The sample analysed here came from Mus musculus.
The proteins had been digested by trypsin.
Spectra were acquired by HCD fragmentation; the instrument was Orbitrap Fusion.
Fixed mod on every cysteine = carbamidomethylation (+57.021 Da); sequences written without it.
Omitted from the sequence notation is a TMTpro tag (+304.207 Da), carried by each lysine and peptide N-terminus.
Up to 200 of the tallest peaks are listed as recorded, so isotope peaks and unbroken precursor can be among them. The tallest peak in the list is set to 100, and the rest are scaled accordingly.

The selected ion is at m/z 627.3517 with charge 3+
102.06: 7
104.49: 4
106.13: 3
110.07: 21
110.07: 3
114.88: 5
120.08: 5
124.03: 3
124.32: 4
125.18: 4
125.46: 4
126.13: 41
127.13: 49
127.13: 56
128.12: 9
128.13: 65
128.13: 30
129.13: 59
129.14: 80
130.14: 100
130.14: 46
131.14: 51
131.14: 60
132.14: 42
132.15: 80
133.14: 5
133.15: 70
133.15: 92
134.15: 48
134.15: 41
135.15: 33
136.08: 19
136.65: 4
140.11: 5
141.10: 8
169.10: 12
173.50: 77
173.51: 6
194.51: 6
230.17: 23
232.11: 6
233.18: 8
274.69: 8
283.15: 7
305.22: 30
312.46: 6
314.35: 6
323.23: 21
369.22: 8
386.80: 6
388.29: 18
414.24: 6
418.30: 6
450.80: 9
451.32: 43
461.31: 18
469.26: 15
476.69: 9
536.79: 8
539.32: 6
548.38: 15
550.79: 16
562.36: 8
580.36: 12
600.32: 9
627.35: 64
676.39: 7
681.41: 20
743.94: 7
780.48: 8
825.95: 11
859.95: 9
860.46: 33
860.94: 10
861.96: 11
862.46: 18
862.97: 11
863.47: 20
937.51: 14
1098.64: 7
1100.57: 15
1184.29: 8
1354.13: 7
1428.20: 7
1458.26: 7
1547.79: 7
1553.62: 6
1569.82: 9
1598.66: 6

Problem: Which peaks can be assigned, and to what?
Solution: 451.32 y1 +K, 580.36 y2 +E, 681.41 y3 +T, 780.48 y4 +V, 536.79 y6^2+ +EY, 369.22 b3^2+ +RFE, 937.51 b5 +AE, 469.26 b5^2+, 1100.57 b6 +Y, 550.79 b6^2+, 600.32 b7^2+ +V, 562.36 y2-H2O, 627.35 prec^3+, 102.06 E immonium, 120.08 F immonium, 136.08 Y immonium, 305.22 whole tag, 126.13 reporter ion, 127.13 reporter ion, 127.13 reporter ion, 128.12 reporter ion, 128.13 reporter ion, 128.13 reporter ion, 129.13 reporter ion, 129.14 reporter ion, 130.14 reporter ion, 130.14 reporter ion, 131.14 reporter ion, 131.14 reporter ion, 132.14 reporter ion, 132.15 reporter ion, 133.14 reporter ion, 133.15 reporter ion, 133.15 reporter ion, 134.15 reporter ion, 134.15 reporter ion, 135.15 reporter ion

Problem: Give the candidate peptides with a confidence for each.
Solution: RFEAEYVTEK [secure, 99%]

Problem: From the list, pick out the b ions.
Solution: b3, b5, b6 and b7.

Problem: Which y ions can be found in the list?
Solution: y1, y2, y3, y4 and y6.